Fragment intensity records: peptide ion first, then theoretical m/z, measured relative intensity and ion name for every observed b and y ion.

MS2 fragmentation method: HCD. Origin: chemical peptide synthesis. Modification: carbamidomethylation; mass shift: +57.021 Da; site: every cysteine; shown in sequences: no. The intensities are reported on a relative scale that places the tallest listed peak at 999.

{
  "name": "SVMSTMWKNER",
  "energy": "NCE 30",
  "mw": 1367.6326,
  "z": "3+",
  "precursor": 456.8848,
  "m_z": [175.1190, 187.1077, 304.1616, 366.6930, 418.2045, 432.2133, 482.7371, 526.2531, 546.2994, 591.7734, 641.3076, 732.3787, 863.4193, 964.4669, 1051.4989],
  "h": [112, 316, 37, 87, 211, 156, 264, 499, 363, 999, 33, 577, 253, 190, 165],
  "label": ["y1", "b2", "y2", "y5++", "y3", "y6++", "y7++", "y8++", "y4", "y9++", "y10++", "y5", "y6", "y7", "y8"]
}

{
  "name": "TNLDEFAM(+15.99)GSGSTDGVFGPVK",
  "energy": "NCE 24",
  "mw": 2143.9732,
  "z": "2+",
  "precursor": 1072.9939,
  "m_z": [147.1128, 216.0979, 246.1812, 329.1819, 343.2340, 400.2554, 444.2089, 547.3239, 573.2515, 646.3923, 677.8190, 703.4138, 713.3376, 720.3199, 786.8718, 791.3570, 818.4407, 851.3931, 908.9066, 919.4883, 938.3924, 965.4485, 995.4139, 1006.5204, 1022.4700, 1063.5419, 1082.4459, 1139.4674, 1150.5739, 1207.5953, 1226.4994, 1354.6307, 1425.6678, 1442.5740, 1572.7363, 1598.6639, 1701.7788, 1745.7323, 1802.7538, 1816.8058],
  "h": [75, 349, 14, 155, 200, 614, 257, 615, 305, 53, 30, 299, 63, 257, 72, 290, 141, 46, 57, 177, 221, 171, 89, 156, 21, 618, 112, 26, 282, 999, 22, 607, 671, 37, 335, 83, 118, 39, 26, 85],
  "label": ["y1", "b2", "y2", "b3", "y3", "y4", "b4", "y5", "b5", "y6", "y14++", "y7", "y15++", "b6", "y16++", "b7", "y8", "y17++", "y18++", "y9", "b8", "y19++", "b9", "y10", "y20++", "y11", "b10", "b11", "y12", "y13", "b12", "y14", "y15", "b14", "y16", "b16", "y17", "b17", "b18", "y18"]
}

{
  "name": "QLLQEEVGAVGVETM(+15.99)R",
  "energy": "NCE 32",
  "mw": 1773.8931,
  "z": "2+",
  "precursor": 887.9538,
  "m_z": [175.1190, 242.1499, 322.1544, 355.2340, 423.2020, 483.2926, 552.2446, 582.2899, 612.3351, 651.3130, 708.3345, 741.3777, 767.3825, 807.4029, 840.4462, 878.4400, 897.4677, 935.4615, 968.5048, 1034.5299, 1067.5731, 1124.5946, 1163.5725, 1292.6151, 1420.6737, 1533.7577],
  "h": [128, 939, 33, 671, 159, 98, 230, 18, 64, 75, 686, 95, 11, 303, 61, 158, 24, 999, 35, 402, 16, 8, 306, 329, 189, 143],
  "label": ["y1", "b2", "y2", "b3", "y3", "b4", "y4", "y11++", "b5", "y5", "y6", "b6", "y14++", "y7", "b7", "y8", "b8", "y9", "b9", "y10", "b10", "b11", "y11", "y12", "y13", "y14"]
}

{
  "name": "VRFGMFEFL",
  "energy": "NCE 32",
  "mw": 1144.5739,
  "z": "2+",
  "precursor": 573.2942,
  "m_z": [132.1019, 256.1768, 279.1703, 403.2452, 434.2127, 460.2667, 591.3072, 738.3755, 867.4182, 1014.4866],
  "h": [173, 37, 263, 9, 9, 21, 151, 238, 999, 154],
  "label": ["y1", "b2", "y2", "b3", "b7++", "b4", "b5", "b6", "b7", "b8"]
}

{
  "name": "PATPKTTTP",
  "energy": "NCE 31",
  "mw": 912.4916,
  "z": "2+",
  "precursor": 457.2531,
  "m_z": [116.0706, 169.0972, 217.1183, 270.1448, 399.7214, 644.3614, 745.4091, 798.4356],
  "h": [999, 425, 100, 215, 118, 253, 132, 333],
  "label": ["y1", "b2", "y2", "b3", "b8++", "y6", "y7", "b8"]
}

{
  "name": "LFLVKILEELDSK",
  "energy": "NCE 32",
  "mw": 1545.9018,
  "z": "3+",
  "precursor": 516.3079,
  "m_z": [147.1128, 234.1448, 261.1598, 462.2558, 537.8057, 587.3399, 591.2985, 643.8820, 717.4161, 720.3410, 833.4251, 946.5092, 1074.6041],
  "h": [234, 957, 999, 197, 899, 280, 383, 695, 772, 471, 812, 739, 544],
  "label": ["y1", "y2", "b2", "y4", "y9++", "y10++", "y5", "y11++", "y12++", "y6", "y7", "y8", "y9"]
}

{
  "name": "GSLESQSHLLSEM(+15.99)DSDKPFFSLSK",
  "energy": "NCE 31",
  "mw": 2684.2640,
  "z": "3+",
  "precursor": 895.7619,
  "m_z": [145.0608, 147.1128, 234.1448, 258.1448, 347.2289, 387.1874, 413.2289, 434.2609, 474.2195, 477.2764, 578.3058, 581.3293, 634.8095, 689.3101, 709.3370, 728.3978, 773.8583, 809.3567, 817.3743, 825.4505, 873.9164, 930.4584, 939.4531, 953.5455, 998.9879, 1042.5039, 1052.5371, 1068.5724, 1106.5332, 1139.5691, 1150.0492, 1155.6045, 1268.6117, 1270.6313, 1530.6741, 1633.7415, 1732.7330],
  "h": [115, 299, 559, 77, 184, 46, 58, 295, 122, 209, 182, 142, 31, 30, 125, 48, 57, 50, 236, 999, 148, 184, 294, 200, 214, 141, 319, 94, 208, 175, 61, 118, 102, 133, 55, 71, 54],
  "label": ["b2", "y1", "y2", "b3", "y3", "b4", "y7++", "y4", "b5", "y8++", "y10++", "y5", "b12++", "b7", "y12++", "y6", "y13++", "b15++", "y14++", "y7", "y15++", "y16++", "b9", "y8", "y17++", "y18++", "b10", "y9", "y19++", "b11", "y20++", "y10", "b12", "y11", "b14", "y14", "b16"]
}

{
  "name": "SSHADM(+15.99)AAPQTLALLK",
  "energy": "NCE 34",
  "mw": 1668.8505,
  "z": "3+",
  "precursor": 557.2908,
  "m_z": [147.1128, 187.1441, 249.6008, 260.1969, 312.1302, 323.1185, 358.6371, 373.2809, 383.1674, 394.1556, 442.2842, 444.3181, 477.8028, 498.1943, 557.4021, 645.2297, 658.4498, 716.2668, 786.5084, 787.3040, 883.5612, 954.5983],
  "h": [111, 11, 11, 99, 78, 282, 261, 72, 87, 42, 569, 129, 9, 159, 115, 405, 310, 870, 129, 218, 999, 12],
  "label": ["y1", "y3++", "b5++", "y2", "b3", "b6++", "b7++", "y3", "b4", "b8++", "y8++", "y4", "y9++", "b5", "y5", "b6", "y6", "b7", "y7", "b8", "y8", "y9"]
}

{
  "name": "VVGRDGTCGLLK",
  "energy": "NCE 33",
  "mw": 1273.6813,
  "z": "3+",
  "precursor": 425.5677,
  "m_z": [147.1128, 199.1441, 260.1969, 373.2809, 430.3024, 538.7795, 588.3137, 590.3331, 748.4022, 845.3934, 863.4291],
  "h": [620, 133, 446, 40, 85, 999, 919, 35, 62, 20, 74],
  "label": ["y1", "b2", "y2", "y3", "y4", "y10++", "y11++", "y5", "y7", "b8", "y8"]
}

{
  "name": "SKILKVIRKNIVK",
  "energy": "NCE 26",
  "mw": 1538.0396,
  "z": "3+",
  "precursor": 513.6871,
  "m_z": [147.1128, 216.1343, 246.1812, 329.2183, 442.3024, 485.3320, 549.3795, 605.9215, 647.4401, 662.4636, 696.9743],
  "h": [159, 261, 23, 72, 20, 51, 101, 343, 50, 999, 248],
  "label": ["y1", "b2", "y2", "b3", "b4", "y8++", "y9++", "y10++", "b11++", "y11++", "b12++"]
}

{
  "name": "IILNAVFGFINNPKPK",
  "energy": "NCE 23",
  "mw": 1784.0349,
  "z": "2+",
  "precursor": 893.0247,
  "m_z": [227.1754, 244.1656, 340.2595, 454.3024, 469.3133, 525.3395, 583.3562, 624.4079, 697.3992, 723.3986, 771.4763, 779.9407, 810.4832, 836.4827, 957.5516, 975.5662, 1014.5731, 1161.6415, 1260.7100, 1316.7361, 1331.7471, 1445.7899, 1541.8839, 1558.8740],
  "h": [329, 466, 101, 95, 224, 331, 122, 278, 175, 295, 145, 661, 145, 75, 132, 96, 761, 999, 409, 71, 160, 124, 73, 70],
  "label": ["b2", "y2", "b3", "b4", "y4", "b5", "y5", "b6", "y6", "y13++", "b7", "y14++", "y7", "y15++", "y8", "b9", "y9", "y10", "y11", "b12", "y12", "y13", "b14", "y14"]
}

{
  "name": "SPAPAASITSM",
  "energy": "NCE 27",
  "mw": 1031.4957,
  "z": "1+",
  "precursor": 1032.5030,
  "m_z": [185.0921, 256.1292, 338.1380, 353.1819, 424.2191, 495.2562, 538.2542, 582.2882, 695.3723, 777.3811, 796.4199, 848.4182, 883.4520, 945.4710],
  "h": [32, 149, 48, 72, 256, 537, 22, 299, 412, 999, 294, 174, 128, 54],
  "label": ["b2", "b3", "y3", "b4", "b5", "b6", "y5", "b7", "b8", "y8", "b9", "y9", "b10", "y10"]
}